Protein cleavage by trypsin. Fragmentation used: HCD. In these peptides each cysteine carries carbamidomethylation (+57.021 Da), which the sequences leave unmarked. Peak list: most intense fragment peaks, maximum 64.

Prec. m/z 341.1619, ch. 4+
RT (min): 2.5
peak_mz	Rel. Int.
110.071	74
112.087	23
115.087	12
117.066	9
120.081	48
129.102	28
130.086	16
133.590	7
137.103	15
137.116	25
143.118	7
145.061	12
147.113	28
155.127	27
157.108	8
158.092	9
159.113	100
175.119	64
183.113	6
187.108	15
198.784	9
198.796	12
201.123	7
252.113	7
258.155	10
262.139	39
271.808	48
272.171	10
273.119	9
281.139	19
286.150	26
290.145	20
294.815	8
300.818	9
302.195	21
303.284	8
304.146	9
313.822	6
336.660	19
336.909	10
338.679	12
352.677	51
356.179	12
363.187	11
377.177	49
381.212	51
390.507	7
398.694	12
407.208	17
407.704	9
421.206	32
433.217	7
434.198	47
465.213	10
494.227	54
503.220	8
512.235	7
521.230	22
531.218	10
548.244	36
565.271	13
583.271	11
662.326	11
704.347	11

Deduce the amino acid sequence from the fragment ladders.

A precursor at m/z 341.1619 with charge 4+ means a neutral mass of 1360.618 Da.

Reading from the C-terminal end, the y series starts at water plus a proton (19.018):
y1 175.119: +156.101 = R
y2 290.145: +115.026 = D
y3 377.177: +87.032 = S
y4 434.198: +57.021 = G
y5 521.230: +87.032 = S
MH+ exceeds the last y ion by 840.40, corresponding to a gap that this step does not resolve

Stepping through the b ions from the N-terminus, beginning from a proton (1.007):
b2 286.150: +285.143 = a gap that could be E + R, or V + W
b3 433.217: +147.067 = F
b4 548.244: +115.027 = D
b5 704.347: +156.103 = R

Across the two ladders, b 704.347 to the complement of y 521.230: 137.06 = H

So far the sequence reads [285.143 Da]FDRHSGSDR, with masses in place of the unread parts.

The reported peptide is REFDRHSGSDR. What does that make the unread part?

The gap of 285.143 is RE, calculated 285.144.
Calculated mass 1360.623 Da; observed 1360.618 Da.

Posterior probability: 99%
What each peak is:
175.12  y1
290.15  y2
377.18  y3
434.20  y4
521.23  y5
465.21  y8++
286.15  b2
433.22  b3
548.24  b4
704.35  b5
352.68  b5++
421.21  b6++
281.14  b6+++
157.11  y1-H2O
158.09  y1-NH3
273.12  y2-NH3
503.22  y5-H2O
252.11  y5-H2O++
398.69  y7-H2O++
531.22  b4-NH3
258.16  a2
336.66  precursor-H2O++++
336.91  precursor-NH3++++
117.07  int. SG-CO
145.06  int. SG
110.07  imm H
112.09  imm R-NH3
120.08  imm F